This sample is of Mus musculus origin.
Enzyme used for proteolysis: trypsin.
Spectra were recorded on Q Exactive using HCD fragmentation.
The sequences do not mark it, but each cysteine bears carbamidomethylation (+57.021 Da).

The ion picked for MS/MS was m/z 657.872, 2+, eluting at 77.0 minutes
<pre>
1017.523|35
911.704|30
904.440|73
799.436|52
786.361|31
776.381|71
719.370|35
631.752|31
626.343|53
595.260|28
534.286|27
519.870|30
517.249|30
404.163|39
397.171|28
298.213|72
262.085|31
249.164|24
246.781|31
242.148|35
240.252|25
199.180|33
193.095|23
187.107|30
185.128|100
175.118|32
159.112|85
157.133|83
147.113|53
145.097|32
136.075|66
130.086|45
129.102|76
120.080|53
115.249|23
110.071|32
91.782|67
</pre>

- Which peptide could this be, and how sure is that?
  ALLLQGTESLNR [confident]

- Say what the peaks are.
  {"157.13": "a2", "175.12": "y1", "185.13": "b2", "298.21": "b3", "719.37": "y6", "776.38": "y7", "904.44": "y8", "1017.52": "y9"}